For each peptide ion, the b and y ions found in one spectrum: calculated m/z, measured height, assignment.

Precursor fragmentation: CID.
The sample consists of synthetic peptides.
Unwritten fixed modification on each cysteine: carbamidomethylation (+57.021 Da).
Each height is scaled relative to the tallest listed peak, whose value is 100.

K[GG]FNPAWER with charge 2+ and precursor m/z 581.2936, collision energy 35
(175.1190,6) <y1>, (304.1616,16) <y2>, (329.6690,1) <y5++>, (390.2136,42) <b2>, (460.2247,1) <y7++>
(490.2408,23) <y3>, (504.2565,56) <b3>, (561.2780,5) <y4>, (601.3093,1) <b4>, (658.3307,100) <y5>
(672.3464,11) <b5>, (772.3737,94) <y6>, (858.4257,13) <b6>, (919.4421,8) <y7>, (987.4683,5) <b7>

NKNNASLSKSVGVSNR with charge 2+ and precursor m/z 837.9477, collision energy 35
(243.1452,8) <b2>, (357.1881,11) <b3>, (376.1939,4) <y3>, (423.7432,3) <y8++>, (467.2592,5) <y9++>
(471.2310,14) <b4>, (475.2623,4) <y4>, (479.2592,1) <b9++>, (522.7753,5) <b10++>, (523.8013,2) <y10++>
(532.2838,2) <y5>, (542.2681,3) <b5>, (567.3173,3) <y11++>, (572.3094,3) <b11++>, (600.8202,53) <b12++>
(602.8359,100) <y12++>, (629.3002,6) <b6>, (631.3522,6) <y6>, (650.3544,6) <b13++>, (659.8573,9) <y13++>
(693.8704,9) <b14++>, (716.8788,17) <y14++>, (718.3842,12) <y7>, (742.3842,8) <b7>, (750.8919,6) <b15++>
(780.9263,91) <y15++>, (829.4163,59) <b8>, (846.4792,28) <y8>, (933.5112,6) <y9>, (957.5112,5) <b9>
(1044.5432,5) <b10>, (1046.5953,2) <y10>, (1133.6273,1) <y11>, (1143.6117,2) <b11>, (1200.6332,1) <b12>
(1204.6644,31) <y12>, (1299.7015,2) <b13>, (1318.7074,21) <y13>, (1432.7502,8) <y14>, (1560.8452,1) <y15>

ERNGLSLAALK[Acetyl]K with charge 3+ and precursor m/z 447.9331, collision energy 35
(147.1128,6) <y1>, (215.6548,2) <y3++>, (229.1113,2) <b4++>, (251.1734,5) <y4++>, (285.6534,8) <b5++>
(286.1510,3) <b2>, (286.6920,23) <y5++>, (317.2183,14) <y2>, (329.1694,10) <b6++>, (343.2340,30) <y6++>
(385.7114,47) <b7++>, (386.7500,27) <y7++>, (400.1939,4) <b3>, (421.2299,71) <b8++>, (430.3024,80) <y3>
(457.2154,17) <b4>, (471.8028,4) <y9++>, (501.3395,100) <y4>, (513.2905,15) <b10++>, (528.8242,7) <y10++>
(570.2994,21) <b5>, (572.3766,85) <y5>, (598.3433,20) <b11++>, (606.8748,7) <y11++>, (657.3315,20) <b6>
(685.4607,9) <y6>, (770.4155,13) <b7>, (772.4927,7) <y7>, (841.4526,1) <b8>

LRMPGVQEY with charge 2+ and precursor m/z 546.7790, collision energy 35
(182.0812,13) <y1>, (270.1924,11) <b2>, (311.1237,10) <y2>, (391.7207,8) <b7++>, (401.2329,32) <b3>
(439.1823,17) <y3>, (456.2420,100) <b8++>, (498.2857,1) <b4>, (538.2507,17) <y4>, (555.3072,2) <b5>
(654.3755,46) <b6>, (692.3250,30) <y6>, (782.4341,59) <b7>, (823.3655,16) <y7>, (911.4767,32) <b8>

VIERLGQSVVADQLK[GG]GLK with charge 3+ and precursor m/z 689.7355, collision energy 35
(213.1598,3) <b2>, (260.1969,3) <y2>, (317.2183,53) <y3>, (334.7081,2) <b6++>, (342.2024,3) <b3>
(398.7374,8) <b7++>, (400.7531,11) <y6++>, (442.2534,18) <b8++>, (458.2665,14) <y7++>, (491.7876,19) <b9++>
(493.7851,33) <y8++>, (498.3035,10) <b4>, (541.3218,33) <b10++>, (543.3193,48) <y9++>, (559.3562,56) <y4>
(576.8404,42) <b11++>, (592.8535,8) <y10++>, (611.3875,13) <b5>, (634.3539,12) <b12++>, (636.3695,8) <y11++>
(668.4090,14) <b6>, (672.4403,48) <y5>, (698.3832,14) <b13++>, (700.3988,1) <y12++>, (728.9095,3) <y13++>
(754.9252,14) <b14++>, (785.4516,5) <y14++>, (796.4676,24) <b7>, (800.4988,28) <y6>, (863.5021,10) <y15++>
(875.9941,69) <b15++>, (883.4996,30) <b8>, (904.5049,11) <b16++>, (915.5258,82) <y7>, (928.0234,35) <y16++>
(961.0469,43) <b17++>, (982.5680,83) <b9>, (984.5655,16) <y17++>, (986.5629,100) <y8>, (1081.6365,47) <b10>
(1085.6313,74) <y9>, (1152.6736,20) <b11>, (1184.6997,2) <y10>, (1267.7004,14) <b12>, (1271.7318,1) <y11>
(1395.7590,4) <b13>, (1508.8431,4) <b14>

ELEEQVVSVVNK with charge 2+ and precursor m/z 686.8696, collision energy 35
(243.1339,3) <b2>, (261.1557,14) <y2>, (360.2242,27) <y3>, (372.1765,3) <b3>, (459.2926,19) <y4>
(501.2191,4) <b4>, (546.3246,100) <y5>, (565.8062,4) <y10++>, (622.3483,1) <y11++>, (629.2777,7) <b5>
(645.3930,72) <y6>, (728.3461,18) <b6>, (744.4614,32) <y7>, (827.4146,30) <b7>, (872.5200,21) <y8>
(914.4465,8) <b8>, (1001.5626,16) <y9>, (1013.5150,7) <b9>, (1112.5834,10) <b10>, (1130.6052,12) <y10>
(1226.6263,3) <b11>

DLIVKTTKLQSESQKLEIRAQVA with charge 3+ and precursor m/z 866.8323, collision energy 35
(329.2057,1) <y6++>, (342.2024,17) <b3>, (386.2342,1) <b7++>, (441.2708,9) <b4>, (506.8237,2) <b9++>
(514.3166,4) <y9++>, (544.3202,12) <y5>, (569.3657,4) <b5>, (570.8530,1) <b10++>, (578.3458,3) <y10++>
(614.3690,4) <b11++>, (621.8619,11) <y11++>, (657.4042,38) <y6>, (670.4134,9) <b6>, (678.8903,6) <b12++>
(686.3832,7) <y12++>, (722.4063,5) <b13++>, (729.8992,10) <y13++>, (771.4611,7) <b7>, (786.4468,39) <y7>
(793.9285,18) <y14++>, (850.4705,46) <y15++>, (899.5309,44) <y8>, (907.0251,12) <b16++>, (914.5180,16) <y16++>
(965.0418,30) <y17++>, (971.5464,28) <b17++>, (1012.6401,6) <b9>, (1015.5657,100) <y18++>, (1027.6259,22) <y9>
(1028.0884,15) <b18++>, (1079.6132,75) <y19++>, (1106.1390,6) <b19++>, (1129.1473,61) <y20++>, (1140.6987,8) <b10>
(1141.6576,7) <b20++>, (1155.6844,6) <y10>, (1185.6893,9) <y21++>, (1205.6869,11) <b21++>, (1227.7307,3) <b11>
(1242.7164,11) <y11>, (1255.2211,1) <b22++>, (1356.7733,7) <b12>, (1371.7590,2) <y12>, (1443.8053,2) <b13>
(1458.7911,5) <y13>, (1571.8639,1) <b14>, (1586.8496,1) <y14>, (1699.9337,1) <y15>

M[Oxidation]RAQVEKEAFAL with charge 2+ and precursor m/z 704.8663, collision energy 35
(304.1438,5) <b2>, (350.2074,4) <y3>, (375.1809,6) <b3>, (404.2160,3) <y7++>, (421.2445,4) <y4>
(430.2263,6) <b7++>, (453.7502,3) <y8++>, (494.7477,28) <b8++>, (503.2395,38) <b4>, (517.7795,7) <y9++>
(530.2662,34) <b9++>, (550.2871,4) <y5>, (553.2980,6) <y10++>, (602.3079,59) <b5>, (603.8004,65) <b10++>
(631.3486,26) <y11++>, (639.3190,100) <b11++>, (678.3821,20) <y6>, (731.3505,73) <b6>, (807.4247,7) <y7>
(859.4454,31) <b7>, (906.4931,4) <y8>, (988.4880,16) <b8>, (1034.5516,2) <y9>, (1059.5251,19) <b9>
(1105.5887,4) <y10>, (1206.5936,2) <b10>

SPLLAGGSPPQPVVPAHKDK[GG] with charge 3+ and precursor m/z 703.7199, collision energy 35
(261.1557,2) <y1>, (298.1761,7) <b3>, (356.6905,10) <y5++>, (376.1827,4) <y2>, (405.2169,8) <y6++>
(411.2602,14) <b4>, (454.7511,5) <y7++>, (482.2973,17) <b5>, (504.2776,4) <y3>, (539.3188,5) <b6>
(552.8116,13) <y9++>, (596.3402,9) <b7>, (616.8409,4) <y10++>, (641.3365,10) <y4>, (665.3673,14) <y11++>
(683.3723,14) <b8>, (713.8937,24) <y12++>, (757.4097,14) <y13++>, (780.4250,6) <b9>, (785.9205,26) <y14++>
(803.4410,3) <b17++>, (809.4265,25) <y6>, (814.4312,100) <y15++>, (849.9497,93) <y16++>, (867.4885,4) <b18++>
(877.4778,13) <b10>, (906.4918,21) <y17++>, (908.4948,10) <y7>, (925.0020,5) <b19++>, (963.0338,8) <y18++>
(1005.5364,7) <b11>, (1007.5632,2) <y8>, (1011.5602,2) <y19++>, (1102.5891,3) <b12>, (1104.6160,5) <y9>
(1300.7260,2) <b14>

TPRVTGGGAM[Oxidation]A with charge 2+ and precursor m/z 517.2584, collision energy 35
(237.0903,15) <y2>, (308.1275,3) <y3>, (355.2088,3) <b3>, (365.1489,2) <y4>, (399.2169,10) <b9++>
(422.1704,7) <y5>, (454.2773,9) <b4>, (466.7346,3) <y10++>, (472.7346,100) <b10++>, (479.1919,12) <y6>
(555.3250,14) <b5>, (580.2396,5) <y7>, (612.3464,5) <b6>, (669.3679,5) <b7>, (679.3079,3) <y8>
(726.3893,6) <b8>, (797.4265,35) <b9>, (835.4091,1) <y9>